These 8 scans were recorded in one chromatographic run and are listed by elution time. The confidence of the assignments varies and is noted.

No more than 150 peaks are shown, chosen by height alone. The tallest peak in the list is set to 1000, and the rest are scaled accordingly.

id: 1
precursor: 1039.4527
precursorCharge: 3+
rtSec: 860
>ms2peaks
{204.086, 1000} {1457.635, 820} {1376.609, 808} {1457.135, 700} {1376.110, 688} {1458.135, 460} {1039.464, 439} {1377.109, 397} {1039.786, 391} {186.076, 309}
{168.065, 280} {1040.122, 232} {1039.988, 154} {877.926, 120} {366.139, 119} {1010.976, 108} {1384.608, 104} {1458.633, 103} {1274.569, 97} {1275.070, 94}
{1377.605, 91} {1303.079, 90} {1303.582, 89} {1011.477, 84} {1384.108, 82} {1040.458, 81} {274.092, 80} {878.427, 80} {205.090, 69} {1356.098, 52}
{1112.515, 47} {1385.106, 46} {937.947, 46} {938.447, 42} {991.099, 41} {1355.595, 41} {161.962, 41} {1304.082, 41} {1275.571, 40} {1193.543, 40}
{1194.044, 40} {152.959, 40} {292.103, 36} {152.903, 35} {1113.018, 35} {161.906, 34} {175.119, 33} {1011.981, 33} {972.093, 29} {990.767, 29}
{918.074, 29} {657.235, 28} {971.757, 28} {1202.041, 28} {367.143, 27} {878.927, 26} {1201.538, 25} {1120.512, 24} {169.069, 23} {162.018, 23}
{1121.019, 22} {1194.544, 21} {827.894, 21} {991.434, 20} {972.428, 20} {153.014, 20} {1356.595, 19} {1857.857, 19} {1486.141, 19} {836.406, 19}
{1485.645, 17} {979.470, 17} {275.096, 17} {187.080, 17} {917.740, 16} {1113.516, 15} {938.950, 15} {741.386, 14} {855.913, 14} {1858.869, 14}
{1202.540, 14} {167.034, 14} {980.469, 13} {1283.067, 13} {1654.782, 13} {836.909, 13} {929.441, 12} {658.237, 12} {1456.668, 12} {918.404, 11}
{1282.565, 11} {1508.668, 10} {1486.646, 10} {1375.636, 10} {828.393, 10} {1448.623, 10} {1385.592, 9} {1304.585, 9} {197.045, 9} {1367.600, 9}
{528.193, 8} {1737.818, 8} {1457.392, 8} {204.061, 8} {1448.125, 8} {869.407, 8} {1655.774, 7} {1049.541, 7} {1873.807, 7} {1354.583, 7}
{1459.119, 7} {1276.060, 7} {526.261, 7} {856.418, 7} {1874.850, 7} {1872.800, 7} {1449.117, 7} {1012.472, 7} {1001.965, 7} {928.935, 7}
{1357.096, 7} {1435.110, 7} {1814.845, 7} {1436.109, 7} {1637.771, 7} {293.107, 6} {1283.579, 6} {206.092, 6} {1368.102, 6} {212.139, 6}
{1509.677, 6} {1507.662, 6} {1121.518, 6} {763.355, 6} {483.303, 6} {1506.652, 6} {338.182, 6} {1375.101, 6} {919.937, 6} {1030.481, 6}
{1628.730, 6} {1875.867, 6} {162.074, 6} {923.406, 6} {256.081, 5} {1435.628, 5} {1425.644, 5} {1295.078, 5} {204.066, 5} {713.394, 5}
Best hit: not identified
Precursor neutral mass: 3115.336 Da

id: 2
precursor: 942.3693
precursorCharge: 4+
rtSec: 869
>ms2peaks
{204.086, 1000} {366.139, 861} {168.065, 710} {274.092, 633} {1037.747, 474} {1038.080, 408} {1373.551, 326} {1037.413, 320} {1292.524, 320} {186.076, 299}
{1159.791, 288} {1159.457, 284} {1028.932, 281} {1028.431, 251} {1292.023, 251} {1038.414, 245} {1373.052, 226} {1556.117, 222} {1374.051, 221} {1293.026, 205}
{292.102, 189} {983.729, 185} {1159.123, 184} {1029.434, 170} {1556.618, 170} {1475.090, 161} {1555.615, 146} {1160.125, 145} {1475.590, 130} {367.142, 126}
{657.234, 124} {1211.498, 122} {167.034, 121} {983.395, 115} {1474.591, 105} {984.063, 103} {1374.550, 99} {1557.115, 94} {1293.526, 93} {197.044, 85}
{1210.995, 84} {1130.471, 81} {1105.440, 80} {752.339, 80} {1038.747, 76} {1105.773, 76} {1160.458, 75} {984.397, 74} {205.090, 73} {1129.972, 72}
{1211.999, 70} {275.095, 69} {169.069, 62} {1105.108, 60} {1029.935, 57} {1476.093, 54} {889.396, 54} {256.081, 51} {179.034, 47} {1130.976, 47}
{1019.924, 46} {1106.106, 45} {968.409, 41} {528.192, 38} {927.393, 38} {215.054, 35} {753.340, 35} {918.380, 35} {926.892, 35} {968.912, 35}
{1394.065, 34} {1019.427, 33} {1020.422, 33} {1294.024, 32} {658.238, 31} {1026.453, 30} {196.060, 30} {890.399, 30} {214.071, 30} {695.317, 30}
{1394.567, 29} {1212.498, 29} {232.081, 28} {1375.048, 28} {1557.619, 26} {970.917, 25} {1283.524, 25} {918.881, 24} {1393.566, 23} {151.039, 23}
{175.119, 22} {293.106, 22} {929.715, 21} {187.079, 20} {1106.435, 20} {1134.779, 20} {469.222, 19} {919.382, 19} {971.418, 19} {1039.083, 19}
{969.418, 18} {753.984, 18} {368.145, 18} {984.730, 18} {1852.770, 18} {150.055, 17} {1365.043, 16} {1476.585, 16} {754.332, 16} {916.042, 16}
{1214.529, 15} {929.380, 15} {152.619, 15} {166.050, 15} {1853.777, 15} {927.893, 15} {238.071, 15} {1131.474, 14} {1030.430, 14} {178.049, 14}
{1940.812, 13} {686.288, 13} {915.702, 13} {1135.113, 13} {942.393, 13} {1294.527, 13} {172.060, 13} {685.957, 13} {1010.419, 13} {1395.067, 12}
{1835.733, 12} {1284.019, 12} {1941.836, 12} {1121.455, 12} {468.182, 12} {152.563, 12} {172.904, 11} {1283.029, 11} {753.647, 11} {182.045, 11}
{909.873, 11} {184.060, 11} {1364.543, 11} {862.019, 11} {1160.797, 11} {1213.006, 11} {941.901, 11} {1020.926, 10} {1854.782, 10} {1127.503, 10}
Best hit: none found
Precursor neutral mass: 3765.448 Da

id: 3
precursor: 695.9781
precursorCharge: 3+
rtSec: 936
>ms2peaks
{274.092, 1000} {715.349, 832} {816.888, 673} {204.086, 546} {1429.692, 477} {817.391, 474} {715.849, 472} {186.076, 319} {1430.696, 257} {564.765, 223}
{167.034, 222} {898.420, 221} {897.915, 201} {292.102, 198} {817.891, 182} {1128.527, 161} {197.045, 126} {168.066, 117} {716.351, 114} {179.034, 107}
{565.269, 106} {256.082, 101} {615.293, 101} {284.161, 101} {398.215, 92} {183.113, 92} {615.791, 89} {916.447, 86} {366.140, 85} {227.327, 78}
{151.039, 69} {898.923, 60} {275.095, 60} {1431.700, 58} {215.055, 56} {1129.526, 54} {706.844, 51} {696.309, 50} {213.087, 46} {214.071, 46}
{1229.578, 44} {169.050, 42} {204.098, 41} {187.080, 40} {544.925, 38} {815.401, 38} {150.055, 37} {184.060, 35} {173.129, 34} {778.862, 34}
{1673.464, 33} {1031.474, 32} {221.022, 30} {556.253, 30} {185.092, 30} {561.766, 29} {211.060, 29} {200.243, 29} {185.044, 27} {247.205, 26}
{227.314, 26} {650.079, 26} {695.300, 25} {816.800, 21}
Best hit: VTTPDTSTTQHNK plus O-linked sugar of composition HexNAc1Hex1NeuAc1 (+656.228 Da), site not determined (0.90)
Precursor neutral mass: 2084.912 Da
Ion assignments:
168.07  HexNAc-2H2O
173.13  a2
183.11  b2-18
185.09  internal PD-28
186.08  HexNAc-H2O
187.08  HexNAc-H2O iso1
204.09  HexNAc
213.09  internal PD
274.09  NeuAc-H2O
275.10  NeuAc-H2O iso1
284.16  b3-18
292.10  NeuAc
366.14  HexHexNAc
398.22  y3
544.93  Y1(3+)
556.25  y10-17(2+)
564.77  y10(2+)
565.27  y10(2+) iso1
615.29  b6
715.35  Y0(2+)
715.85  Y0(2+) iso1
716.35  Y0(2+) iso2
815.40  y7
816.89  Y1(2+)
817.39  Y1(2+) iso1
817.89  Y1(2+) iso2
916.45  y8
1031.47  y9
1128.53  y10
1129.53  y10 iso1
1229.58  y11
1429.69  Y0
1430.70  Y0 iso1
1431.70  Y0 iso2

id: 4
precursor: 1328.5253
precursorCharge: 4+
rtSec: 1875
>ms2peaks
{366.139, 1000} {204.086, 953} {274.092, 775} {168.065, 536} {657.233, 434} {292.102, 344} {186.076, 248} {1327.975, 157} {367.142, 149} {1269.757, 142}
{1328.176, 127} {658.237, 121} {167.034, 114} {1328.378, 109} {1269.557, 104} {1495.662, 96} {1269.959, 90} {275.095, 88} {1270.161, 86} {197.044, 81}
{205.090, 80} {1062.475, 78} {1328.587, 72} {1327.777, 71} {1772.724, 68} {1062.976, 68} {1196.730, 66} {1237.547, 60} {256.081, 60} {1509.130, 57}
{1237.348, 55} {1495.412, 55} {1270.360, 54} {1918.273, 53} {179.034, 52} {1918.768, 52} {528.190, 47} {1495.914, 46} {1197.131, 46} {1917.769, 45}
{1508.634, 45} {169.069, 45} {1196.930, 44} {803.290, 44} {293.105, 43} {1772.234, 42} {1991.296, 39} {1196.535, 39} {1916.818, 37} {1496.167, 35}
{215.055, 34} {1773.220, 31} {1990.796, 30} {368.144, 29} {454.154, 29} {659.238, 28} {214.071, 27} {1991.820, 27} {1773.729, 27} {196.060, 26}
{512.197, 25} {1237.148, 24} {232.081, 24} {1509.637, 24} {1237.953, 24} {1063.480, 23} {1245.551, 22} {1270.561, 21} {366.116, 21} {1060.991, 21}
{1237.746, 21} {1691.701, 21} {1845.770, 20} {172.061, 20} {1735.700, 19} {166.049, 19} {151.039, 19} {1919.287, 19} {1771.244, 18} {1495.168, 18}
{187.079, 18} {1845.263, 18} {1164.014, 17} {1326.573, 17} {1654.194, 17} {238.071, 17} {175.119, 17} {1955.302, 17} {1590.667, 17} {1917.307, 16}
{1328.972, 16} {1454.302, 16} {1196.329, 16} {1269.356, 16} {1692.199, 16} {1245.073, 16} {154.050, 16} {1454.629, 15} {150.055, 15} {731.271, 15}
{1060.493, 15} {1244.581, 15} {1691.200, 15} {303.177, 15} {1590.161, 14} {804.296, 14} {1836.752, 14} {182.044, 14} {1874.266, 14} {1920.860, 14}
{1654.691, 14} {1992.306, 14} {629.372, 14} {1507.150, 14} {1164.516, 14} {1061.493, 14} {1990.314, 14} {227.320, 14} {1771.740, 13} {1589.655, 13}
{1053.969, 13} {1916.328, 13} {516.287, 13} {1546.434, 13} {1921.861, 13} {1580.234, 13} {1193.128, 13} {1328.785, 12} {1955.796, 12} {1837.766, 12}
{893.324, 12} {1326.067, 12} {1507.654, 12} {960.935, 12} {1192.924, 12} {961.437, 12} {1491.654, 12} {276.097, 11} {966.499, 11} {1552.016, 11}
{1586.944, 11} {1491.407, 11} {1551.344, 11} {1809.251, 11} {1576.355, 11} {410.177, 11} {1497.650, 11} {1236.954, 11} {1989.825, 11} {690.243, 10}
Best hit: QNQC(+57.02)FYNSSYLNVQR with an N-glycan of about 3389 Da, composition not settled, taking the precursor as the M+1 isotope peak (0.90)
Precursor neutral mass: 5310.072 Da
Ion assignments:
168.07  HexNAc-2H2O
169.07  HexNAc-2H2O iso1
175.12  y1
186.08  HexNAc-H2O
187.08  HexNAc-H2O iso1
204.09  HexNAc
205.09  HexNAc iso1
274.09  NeuAc-H2O
275.10  NeuAc-H2O iso1
276.10  NeuAc-H2O iso2
292.10  NeuAc
293.11  NeuAc iso1
303.18  y2
366.14  HexHexNAc
367.14  HexHexNAc iso1
368.14  HexHexNAc iso2
512.20  HexHexNAcFuc
516.29  y4
528.19  Hex2HexNAc
629.37  y5
657.23  HexHexNAcNeuAc
658.24  HexHexNAcNeuAc iso1
659.24  HexHexNAcNeuAc iso2
960.94  Y0(2+)
961.44  Y0(2+) iso1
966.50  y8
1062.48  Y1(2+)
1062.98  Y1(2+) iso1
1063.48  Y1(2+) iso2
1164.01  Y2(2+)
1164.52  Y2(2+) iso1
1326.07  Y4(2+)
1326.57  Y4(2+) iso1
1920.86  Y0
1921.86  Y0 iso1

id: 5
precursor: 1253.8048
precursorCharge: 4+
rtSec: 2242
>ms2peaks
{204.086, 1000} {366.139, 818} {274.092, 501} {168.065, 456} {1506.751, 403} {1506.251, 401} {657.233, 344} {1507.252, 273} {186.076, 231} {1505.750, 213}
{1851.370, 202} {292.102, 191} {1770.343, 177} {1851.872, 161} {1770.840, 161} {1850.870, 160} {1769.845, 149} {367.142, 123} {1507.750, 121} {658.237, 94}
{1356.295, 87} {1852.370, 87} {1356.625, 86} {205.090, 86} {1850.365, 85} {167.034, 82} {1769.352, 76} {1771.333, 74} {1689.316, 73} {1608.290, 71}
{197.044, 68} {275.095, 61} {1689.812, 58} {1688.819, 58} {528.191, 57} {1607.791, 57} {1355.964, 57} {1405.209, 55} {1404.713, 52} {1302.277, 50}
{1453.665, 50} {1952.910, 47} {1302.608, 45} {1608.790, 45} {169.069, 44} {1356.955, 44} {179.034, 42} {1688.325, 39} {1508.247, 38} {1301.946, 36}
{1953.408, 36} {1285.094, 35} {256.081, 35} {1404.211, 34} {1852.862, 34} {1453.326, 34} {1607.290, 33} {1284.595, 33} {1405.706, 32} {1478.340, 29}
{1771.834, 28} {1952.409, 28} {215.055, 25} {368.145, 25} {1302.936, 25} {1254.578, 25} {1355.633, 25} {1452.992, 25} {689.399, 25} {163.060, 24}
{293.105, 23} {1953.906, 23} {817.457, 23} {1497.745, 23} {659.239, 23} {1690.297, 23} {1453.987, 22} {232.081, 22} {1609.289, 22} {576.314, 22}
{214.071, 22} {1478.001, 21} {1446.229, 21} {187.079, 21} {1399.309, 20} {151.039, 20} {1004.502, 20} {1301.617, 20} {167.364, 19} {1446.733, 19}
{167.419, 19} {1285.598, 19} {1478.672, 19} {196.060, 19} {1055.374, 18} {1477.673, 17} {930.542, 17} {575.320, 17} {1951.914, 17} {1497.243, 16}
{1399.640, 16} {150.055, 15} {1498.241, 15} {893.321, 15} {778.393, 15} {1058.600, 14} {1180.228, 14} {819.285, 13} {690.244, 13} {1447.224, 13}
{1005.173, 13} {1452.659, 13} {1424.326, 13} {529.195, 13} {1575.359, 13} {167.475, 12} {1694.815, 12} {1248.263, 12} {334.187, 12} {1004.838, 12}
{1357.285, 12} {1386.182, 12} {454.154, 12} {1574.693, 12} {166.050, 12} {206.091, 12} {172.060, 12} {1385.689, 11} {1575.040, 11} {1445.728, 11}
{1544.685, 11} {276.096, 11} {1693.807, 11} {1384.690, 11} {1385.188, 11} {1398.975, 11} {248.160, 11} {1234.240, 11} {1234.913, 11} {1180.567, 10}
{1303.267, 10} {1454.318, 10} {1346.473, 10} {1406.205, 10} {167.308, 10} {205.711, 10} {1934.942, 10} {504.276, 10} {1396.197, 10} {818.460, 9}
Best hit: LEPVHLQLQC(+57.02)MSQEQLAQVAAN(+2204.77)ATK (0.90)
Share of listed intensity explained: 75%; Precursor neutral mass: 5011.190 Da
Ion assignments:
168.07  HexNAc-2H2O
169.07  HexNAc-2H2O iso1
186.08  HexNAc-H2O
187.08  HexNAc-H2O iso1
204.09  HexNAc
205.09  HexNAc iso1
206.09  HexNAc iso2
248.16  y2
274.09  NeuAc-H2O
275.10  NeuAc-H2O iso1
276.10  NeuAc-H2O iso2
292.10  NeuAc
293.11  NeuAc iso1
334.19  internal PVH
366.14  HexHexNAc
367.14  HexHexNAc iso1
368.15  HexHexNAc iso2
528.19  Hex2HexNAc
529.20  Hex2HexNAc iso1
575.32  y6
576.31  b5
657.23  HexHexNAcNeuAc
658.24  HexHexNAcNeuAc iso1
659.24  HexHexNAcNeuAc iso2
689.40  b6
817.46  b7
818.46  b7 iso1
930.54  b8
1058.60  b9
1404.21  Y0(2+)
1404.71  Y0(2+) iso1
1405.21  Y0(2+) iso2
1405.71  Y0(2+) iso3
1505.75  Y1(2+)
1506.25  Y1(2+) iso1
1506.75  Y1(2+) iso2
1507.25  Y1(2+) iso3
1607.29  Y2(2+)
1607.79  Y2(2+) iso1
1608.29  Y2(2+) iso2
1608.79  Y2(2+) iso3
1688.33  Y3(2+)
1688.82  Y3(2+) iso1
1689.32  Y3(2+) iso2
1689.81  Y3(2+) iso3
1693.81  b14
1694.82  b14 iso1
1769.35  Y4(2+)
1769.85  Y4(2+) iso1
1770.34  Y4(2+) iso2
1770.84  Y4(2+) iso3
1850.37  Y5(2+)
1850.87  Y5(2+) iso1
1851.37  Y5(2+) iso2
1851.87  Y5(2+) iso3

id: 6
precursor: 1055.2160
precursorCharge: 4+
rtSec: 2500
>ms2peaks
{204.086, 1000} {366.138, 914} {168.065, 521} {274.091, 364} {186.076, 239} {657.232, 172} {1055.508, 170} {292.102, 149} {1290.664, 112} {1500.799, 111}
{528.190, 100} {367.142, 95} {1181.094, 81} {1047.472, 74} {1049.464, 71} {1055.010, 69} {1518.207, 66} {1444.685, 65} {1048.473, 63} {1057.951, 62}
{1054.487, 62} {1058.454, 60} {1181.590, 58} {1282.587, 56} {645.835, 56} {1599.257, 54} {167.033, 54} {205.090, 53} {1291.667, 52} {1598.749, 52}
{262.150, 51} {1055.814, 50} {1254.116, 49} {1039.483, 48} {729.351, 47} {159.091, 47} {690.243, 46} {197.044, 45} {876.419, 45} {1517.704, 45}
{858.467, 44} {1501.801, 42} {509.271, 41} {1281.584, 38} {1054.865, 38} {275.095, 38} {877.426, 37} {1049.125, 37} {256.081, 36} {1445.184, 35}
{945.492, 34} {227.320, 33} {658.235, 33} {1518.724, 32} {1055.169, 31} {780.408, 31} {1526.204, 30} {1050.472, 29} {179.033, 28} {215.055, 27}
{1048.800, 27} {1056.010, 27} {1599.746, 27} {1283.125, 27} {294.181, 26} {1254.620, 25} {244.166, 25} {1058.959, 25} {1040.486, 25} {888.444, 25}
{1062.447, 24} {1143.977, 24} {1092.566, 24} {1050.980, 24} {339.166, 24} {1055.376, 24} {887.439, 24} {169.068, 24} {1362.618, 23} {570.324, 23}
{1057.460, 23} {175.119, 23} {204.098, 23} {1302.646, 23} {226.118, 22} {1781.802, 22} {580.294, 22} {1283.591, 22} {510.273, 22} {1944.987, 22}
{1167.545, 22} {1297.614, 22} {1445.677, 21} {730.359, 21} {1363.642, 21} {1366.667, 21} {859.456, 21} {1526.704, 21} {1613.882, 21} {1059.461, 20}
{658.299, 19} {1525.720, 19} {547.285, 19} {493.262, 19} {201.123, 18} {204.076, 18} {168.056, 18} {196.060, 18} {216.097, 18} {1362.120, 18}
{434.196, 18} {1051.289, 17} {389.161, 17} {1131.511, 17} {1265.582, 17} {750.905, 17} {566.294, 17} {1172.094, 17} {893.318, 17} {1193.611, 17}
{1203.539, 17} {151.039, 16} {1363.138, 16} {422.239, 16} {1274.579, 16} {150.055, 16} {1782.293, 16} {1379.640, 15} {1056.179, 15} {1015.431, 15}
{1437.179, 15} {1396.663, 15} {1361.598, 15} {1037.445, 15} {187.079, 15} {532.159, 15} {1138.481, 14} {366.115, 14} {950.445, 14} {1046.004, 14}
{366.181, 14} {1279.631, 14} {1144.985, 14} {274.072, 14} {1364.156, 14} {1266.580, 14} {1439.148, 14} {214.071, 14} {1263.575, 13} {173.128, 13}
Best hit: N(+2059.73)VSEDLPLPTFSPTLLGDSR (0.90)
Share of listed intensity explained: 60%; Precursor neutral mass: 4216.835 Da
Ion assignments:
168.07  HexNAc-2H2O
169.07  HexNAc-2H2O iso1
175.12  y1
186.08  HexNAc-H2O
187.08  HexNAc-H2O iso1
204.09  HexNAc
205.09  HexNAc iso1
262.15  y2
274.09  NeuAc-H2O
275.10  NeuAc-H2O iso1
292.10  NeuAc
366.14  HexHexNAc
367.14  HexHexNAc iso1
434.20  y4
528.19  Hex2HexNAc
547.29  y5
645.84  y12(2+)
657.23  HexHexNAcNeuAc
658.24  HexHexNAcNeuAc iso1
658.30  b6
750.91  y14(2+)
858.47  y8
945.49  y9
1092.57  y10
1181.09  Y1(2+)
1181.59  Y1(2+) iso1
1193.61  y11
1254.12  Y1+Fuc(2+)
1254.62  Y1+Fuc(2+) iso1
1290.66  y12
1291.67  y12 iso1
1444.69  Y4(2+)
1445.18  Y4(2+) iso1
1445.68  Y4(2+) iso2
1500.80  y14
1501.80  y14 iso1
1525.72  Y5(2+)
1613.88  y15
1944.99  y18

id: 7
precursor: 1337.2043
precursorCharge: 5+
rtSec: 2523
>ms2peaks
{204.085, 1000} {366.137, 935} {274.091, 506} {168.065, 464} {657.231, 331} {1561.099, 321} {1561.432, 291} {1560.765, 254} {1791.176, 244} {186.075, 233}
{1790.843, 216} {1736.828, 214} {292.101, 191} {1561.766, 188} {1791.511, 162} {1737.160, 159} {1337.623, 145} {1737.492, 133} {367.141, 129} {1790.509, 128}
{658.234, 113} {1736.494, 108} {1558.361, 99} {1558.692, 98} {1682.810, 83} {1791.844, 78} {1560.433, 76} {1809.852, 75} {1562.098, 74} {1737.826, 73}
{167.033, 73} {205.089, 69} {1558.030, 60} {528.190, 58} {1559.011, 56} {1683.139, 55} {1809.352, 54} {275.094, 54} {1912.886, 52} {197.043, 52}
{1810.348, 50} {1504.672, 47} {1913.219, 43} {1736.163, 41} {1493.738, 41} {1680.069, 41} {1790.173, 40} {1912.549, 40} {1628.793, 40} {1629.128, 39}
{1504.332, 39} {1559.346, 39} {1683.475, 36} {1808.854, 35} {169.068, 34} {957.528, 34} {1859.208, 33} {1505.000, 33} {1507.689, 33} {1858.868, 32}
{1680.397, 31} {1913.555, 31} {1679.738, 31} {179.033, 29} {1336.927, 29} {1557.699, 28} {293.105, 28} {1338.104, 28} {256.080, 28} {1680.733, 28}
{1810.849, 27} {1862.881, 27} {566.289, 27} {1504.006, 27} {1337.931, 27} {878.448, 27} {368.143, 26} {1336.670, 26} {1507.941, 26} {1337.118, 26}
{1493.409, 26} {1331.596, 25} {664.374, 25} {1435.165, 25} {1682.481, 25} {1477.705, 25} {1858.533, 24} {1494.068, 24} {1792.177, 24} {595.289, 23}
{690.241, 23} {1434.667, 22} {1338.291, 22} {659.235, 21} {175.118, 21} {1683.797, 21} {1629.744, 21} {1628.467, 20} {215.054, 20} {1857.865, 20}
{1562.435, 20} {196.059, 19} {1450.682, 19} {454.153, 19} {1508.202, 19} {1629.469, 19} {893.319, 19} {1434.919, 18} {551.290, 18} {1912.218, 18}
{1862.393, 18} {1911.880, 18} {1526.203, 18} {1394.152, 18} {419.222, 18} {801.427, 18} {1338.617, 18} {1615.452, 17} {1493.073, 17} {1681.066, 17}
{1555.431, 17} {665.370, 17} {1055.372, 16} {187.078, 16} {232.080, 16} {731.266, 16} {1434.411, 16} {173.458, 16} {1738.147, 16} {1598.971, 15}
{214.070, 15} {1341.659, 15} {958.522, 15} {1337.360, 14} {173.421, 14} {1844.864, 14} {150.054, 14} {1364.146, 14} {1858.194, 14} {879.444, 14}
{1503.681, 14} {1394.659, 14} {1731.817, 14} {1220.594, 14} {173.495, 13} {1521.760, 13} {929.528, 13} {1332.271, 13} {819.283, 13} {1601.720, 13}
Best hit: TALQHLHGVPQGALLEDNREQEC(+57.02)EIISFAETGLSTIN(+2204.77)QTR at M+1 (0.90)
Share of listed intensity explained: 62%; Precursor neutral mass: 6680.985 Da (M+1 peak)
Ion assignments:
168.07  HexNAc-2H2O
169.07  HexNAc-2H2O iso1
175.12  y1
186.08  HexNAc-H2O
187.08  HexNAc-H2O iso1
204.09  HexNAc
205.09  HexNAc iso1
274.09  NeuAc-H2O
275.09  NeuAc-H2O iso1
292.10  NeuAc
293.11  NeuAc iso1
366.14  HexHexNAc
367.14  HexHexNAc iso1
368.14  HexHexNAc iso2
528.19  Hex2HexNAc
551.29  b5
657.23  HexHexNAcNeuAc
658.23  HexHexNAcNeuAc iso1
659.24  HexHexNAcNeuAc iso2
664.37  b6
801.43  b7
929.53  a9
957.53  b9
1560.43  Y1(3+)
1560.77  Y1(3+) iso1
1561.10  Y1(3+) iso2
1561.43  Y1(3+) iso3
1736.16  Y4(3+)
1736.49  Y4(3+) iso1
1736.83  Y4(3+) iso2
1737.16  Y4(3+) iso3
1790.17  Y5(3+)
1790.51  Y5(3+) iso1
1790.84  Y5(3+) iso2
1791.18  Y5(3+) iso3

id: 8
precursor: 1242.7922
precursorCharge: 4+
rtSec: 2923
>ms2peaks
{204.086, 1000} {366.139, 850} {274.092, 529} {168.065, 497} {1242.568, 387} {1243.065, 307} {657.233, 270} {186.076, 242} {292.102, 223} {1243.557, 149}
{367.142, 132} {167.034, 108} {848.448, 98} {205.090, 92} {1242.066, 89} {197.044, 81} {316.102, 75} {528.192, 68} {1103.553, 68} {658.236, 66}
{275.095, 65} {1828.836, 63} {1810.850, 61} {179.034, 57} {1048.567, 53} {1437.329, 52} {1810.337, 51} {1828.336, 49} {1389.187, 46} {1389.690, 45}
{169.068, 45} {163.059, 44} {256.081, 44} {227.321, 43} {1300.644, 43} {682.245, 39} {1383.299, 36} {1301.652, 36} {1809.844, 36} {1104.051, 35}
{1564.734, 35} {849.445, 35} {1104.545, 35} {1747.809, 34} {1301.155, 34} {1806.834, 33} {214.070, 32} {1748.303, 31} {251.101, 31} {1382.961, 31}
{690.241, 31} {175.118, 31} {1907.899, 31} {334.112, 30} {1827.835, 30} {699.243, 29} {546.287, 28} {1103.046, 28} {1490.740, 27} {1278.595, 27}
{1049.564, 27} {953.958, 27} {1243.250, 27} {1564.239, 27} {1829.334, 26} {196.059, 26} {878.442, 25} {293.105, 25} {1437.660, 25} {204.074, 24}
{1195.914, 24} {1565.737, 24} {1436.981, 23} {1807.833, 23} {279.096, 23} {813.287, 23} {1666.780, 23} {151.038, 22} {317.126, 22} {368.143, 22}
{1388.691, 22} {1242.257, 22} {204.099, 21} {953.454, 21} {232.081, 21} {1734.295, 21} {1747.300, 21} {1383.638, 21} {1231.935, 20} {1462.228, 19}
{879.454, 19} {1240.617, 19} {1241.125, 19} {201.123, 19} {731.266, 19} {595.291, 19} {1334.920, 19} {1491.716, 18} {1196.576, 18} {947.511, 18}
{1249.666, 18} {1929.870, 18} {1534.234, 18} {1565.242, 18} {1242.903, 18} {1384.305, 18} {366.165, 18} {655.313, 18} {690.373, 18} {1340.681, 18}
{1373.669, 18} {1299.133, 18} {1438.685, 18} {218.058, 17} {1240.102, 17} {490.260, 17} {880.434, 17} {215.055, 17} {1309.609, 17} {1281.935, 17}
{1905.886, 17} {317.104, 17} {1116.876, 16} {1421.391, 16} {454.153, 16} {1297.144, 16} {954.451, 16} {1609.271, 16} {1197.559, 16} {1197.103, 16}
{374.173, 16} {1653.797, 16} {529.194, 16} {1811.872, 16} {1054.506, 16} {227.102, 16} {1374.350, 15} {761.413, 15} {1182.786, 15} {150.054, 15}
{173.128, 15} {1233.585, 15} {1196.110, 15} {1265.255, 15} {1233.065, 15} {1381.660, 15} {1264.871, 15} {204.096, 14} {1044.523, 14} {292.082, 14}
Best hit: GC(+57.02)VLLSYLNETVTVSASLESVR plus an N-glycan near 2571 Da; its composition is open (0.90)
Precursor neutral mass: 4967.140 Da
Ion assignments:
168.07  HexNAc-2H2O
169.07  HexNAc-2H2O iso1
173.13  internal LS-28
175.12  y1
186.08  HexNAc-H2O
201.12  internal LS
204.09  HexNAc
205.09  HexNAc iso1
218.06  b2
251.10  internal SY
274.09  NeuAc-H2O
275.10  NeuAc-H2O iso1
292.10  NeuAc
293.11  NeuAc iso1
317.13  b3
366.14  HexHexNAc
367.14  HexHexNAc iso1
368.14  HexHexNAc iso2
490.26  y4
528.19  Hex2HexNAc
529.19  Hex2HexNAc iso1
657.23  HexHexNAcNeuAc
658.24  HexHexNAcNeuAc iso1
690.37  y6
761.41  y7
848.45  y8
849.45  y8 iso1
947.51  y9
1048.57  y10
1049.56  y10 iso1
1233.59  b11-17
1300.64  Y1(2+)
1301.16  Y1(2+) iso1
1301.65  Y1(2+) iso2
1564.24  Y4(2+)
1564.73  Y4(2+) iso1
1565.24  Y4(2+) iso2
1565.74  Y4(2+) iso3

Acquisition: Tissue samples come in paired C and N pieces from nine donors (G2–G10), possibly cancer and adjacent normal tissue. Plasma and RB samples were processed in triplicate with additional pretreatment variants (SMSC, RPR). Sample details: material: plasma. Protease for the digest: trypsin. These are HCD spectra.